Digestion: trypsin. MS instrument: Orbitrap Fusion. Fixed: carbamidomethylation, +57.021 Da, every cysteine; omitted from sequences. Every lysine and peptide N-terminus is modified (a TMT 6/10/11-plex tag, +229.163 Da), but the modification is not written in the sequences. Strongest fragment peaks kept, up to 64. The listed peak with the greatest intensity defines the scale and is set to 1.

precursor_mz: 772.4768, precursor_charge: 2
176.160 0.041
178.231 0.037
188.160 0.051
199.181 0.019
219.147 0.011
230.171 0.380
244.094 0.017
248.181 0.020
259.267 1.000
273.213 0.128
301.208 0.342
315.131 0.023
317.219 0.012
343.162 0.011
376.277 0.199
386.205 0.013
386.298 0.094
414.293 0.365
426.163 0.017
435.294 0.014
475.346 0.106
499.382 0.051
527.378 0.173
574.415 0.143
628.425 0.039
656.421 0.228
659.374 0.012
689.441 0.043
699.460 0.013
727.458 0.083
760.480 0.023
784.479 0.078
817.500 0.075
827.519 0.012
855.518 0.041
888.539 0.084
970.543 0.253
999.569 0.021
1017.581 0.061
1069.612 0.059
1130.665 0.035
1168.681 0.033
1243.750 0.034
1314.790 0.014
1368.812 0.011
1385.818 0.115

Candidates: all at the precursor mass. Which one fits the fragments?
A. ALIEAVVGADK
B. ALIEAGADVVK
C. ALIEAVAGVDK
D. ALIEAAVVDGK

B fits best.

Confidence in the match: secure
Ions assigned: {"230.171": "cleaved tag", "414.293": "b2+", "301.208": "b1+", "970.543": "b8+", "656.421": "b4+", "376.277": "y1+", "527.378": "b3+", "574.415": "y3+", "273.213": "a1+", "475.346": "y2+", "386.298": "a2+", "888.539": "y7+", "727.458": "b5+", "784.479": "b6+", "817.500": "y6+", "1017.581": "y8+", "1069.612": "b9+", "499.382": "a3+", "689.441": "y4+", "855.518": "b7+", "628.425": "a4+", "1130.665": "y9+", "1243.750": "y10+", "1168.681": "b10+", "315.131": "internal AGAD", "760.480": "y5+", "999.569": "y8-H2O+", "244.094": "internal GAD", "699.460": "a5+", "827.519": "a7+", "343.162": "internal GADV"}